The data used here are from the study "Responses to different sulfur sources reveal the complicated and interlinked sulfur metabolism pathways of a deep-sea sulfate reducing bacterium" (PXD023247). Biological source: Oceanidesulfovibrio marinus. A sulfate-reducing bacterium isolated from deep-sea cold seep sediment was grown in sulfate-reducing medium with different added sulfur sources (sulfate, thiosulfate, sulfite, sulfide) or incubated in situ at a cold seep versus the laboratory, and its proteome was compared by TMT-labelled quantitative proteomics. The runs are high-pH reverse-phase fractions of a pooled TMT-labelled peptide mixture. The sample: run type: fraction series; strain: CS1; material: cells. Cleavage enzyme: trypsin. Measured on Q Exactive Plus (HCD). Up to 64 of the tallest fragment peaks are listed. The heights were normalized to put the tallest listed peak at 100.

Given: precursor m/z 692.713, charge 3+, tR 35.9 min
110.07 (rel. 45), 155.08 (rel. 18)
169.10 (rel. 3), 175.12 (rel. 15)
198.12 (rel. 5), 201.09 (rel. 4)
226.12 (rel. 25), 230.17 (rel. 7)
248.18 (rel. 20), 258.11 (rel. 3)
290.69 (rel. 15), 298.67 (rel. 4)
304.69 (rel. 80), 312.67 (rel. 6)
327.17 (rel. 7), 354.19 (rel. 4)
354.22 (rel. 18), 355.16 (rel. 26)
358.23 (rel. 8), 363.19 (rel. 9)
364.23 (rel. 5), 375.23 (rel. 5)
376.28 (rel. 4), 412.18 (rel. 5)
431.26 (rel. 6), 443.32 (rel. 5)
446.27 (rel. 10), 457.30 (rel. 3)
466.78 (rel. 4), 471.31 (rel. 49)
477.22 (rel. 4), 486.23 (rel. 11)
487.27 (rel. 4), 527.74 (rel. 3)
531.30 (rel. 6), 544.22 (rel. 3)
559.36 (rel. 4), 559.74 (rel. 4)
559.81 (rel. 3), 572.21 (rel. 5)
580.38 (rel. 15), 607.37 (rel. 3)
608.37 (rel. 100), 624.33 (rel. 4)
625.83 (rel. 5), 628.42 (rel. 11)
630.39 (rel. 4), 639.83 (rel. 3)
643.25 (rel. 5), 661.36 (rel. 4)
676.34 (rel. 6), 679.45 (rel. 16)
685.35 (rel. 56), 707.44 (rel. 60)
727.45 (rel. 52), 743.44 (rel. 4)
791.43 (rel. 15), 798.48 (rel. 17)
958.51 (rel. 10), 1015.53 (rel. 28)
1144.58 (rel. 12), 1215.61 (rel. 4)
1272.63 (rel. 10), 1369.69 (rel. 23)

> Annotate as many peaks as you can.
110.07 imm H | 155.08 int. PG | 169.10 int. AP | 175.12 y1 | 201.09 int. AE | 226.12 int. PGA | 230.17 tag ion | 258.11 int. GAE | 304.69 b4 2+ | 354.22 b5 2+ | 355.16 int. PGAE | 358.23 b2 | 364.23 y7 2+ | 375.23 y3 | 412.18 int. PGAEG | 431.26 b7 2+ | 443.32 a3 | 446.27 y4 | 466.78 b8 2+ | 471.31 b3 | 531.30 b9 2+ | 559.36 y5 | 559.81 b10 2+ | 572.21 int. PGAEGC[Carbamidomethyl] | 580.38 a4 | 608.37 b4 | 630.39 y6 | 639.83 b11 2+ | 676.34 y14-H2O 2+ | 679.45 a5 | 685.35 y14 2+ | 707.44 b5 | 727.45 y7 | 798.48 y8 | 958.51 y9 | 1015.53 y10 | 1144.58 y11 | 1215.61 y12 | 1272.63 y13 | 1369.69 y14

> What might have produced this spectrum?
[TMT6plex]-GALHVPGAEGC[Carbamidomethyl]APAIASLR, 99%

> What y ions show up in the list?
y1, y3, y4, y5, y6, y7, y8, y9, y10, y11, y12, y13 and y14.